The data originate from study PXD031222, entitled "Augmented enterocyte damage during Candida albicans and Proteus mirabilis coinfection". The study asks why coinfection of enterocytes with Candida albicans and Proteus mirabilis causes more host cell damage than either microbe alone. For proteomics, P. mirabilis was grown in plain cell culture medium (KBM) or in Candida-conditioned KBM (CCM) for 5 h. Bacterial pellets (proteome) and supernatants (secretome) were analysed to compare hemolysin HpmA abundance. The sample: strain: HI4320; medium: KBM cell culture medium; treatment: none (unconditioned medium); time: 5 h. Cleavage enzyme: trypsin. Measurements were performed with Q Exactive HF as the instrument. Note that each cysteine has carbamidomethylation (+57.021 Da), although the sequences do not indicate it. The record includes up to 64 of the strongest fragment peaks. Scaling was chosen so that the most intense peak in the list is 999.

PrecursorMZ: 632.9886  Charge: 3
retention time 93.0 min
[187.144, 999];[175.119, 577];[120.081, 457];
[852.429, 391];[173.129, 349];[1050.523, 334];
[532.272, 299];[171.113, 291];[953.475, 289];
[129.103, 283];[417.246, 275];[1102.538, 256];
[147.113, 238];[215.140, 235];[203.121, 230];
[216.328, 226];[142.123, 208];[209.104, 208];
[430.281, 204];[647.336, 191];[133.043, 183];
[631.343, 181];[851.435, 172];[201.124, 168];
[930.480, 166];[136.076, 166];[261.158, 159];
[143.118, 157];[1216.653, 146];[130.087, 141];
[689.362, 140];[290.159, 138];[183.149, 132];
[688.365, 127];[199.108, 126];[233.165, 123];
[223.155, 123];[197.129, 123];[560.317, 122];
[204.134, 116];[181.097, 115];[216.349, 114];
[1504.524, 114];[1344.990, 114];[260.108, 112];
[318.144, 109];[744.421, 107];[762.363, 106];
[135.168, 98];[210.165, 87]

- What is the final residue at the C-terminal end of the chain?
  R, arginine.

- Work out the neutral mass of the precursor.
  1895.944 Da; that is (m/z − 1.00728) times 3.

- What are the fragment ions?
  133.043 = immonium C(cam) | 175.119 = y_1 | 187.144 = a_2 | 197.129 = b_2-H2O | 215.140 = b_2 | 417.246 = y_3 | 532.272 = y_4 | 631.343 = y_5 | 744.421 = y_6 | 852.429 = b_8 | 930.480 = y_8 | 1102.538 = y_10

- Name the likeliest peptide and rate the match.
  ITCVAHIGDGELVDIER
Estimated probability: 0.99

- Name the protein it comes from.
  endopeptidase La (PMI0783, B4EVD4, Proteus mirabilis), residues 367 to 383.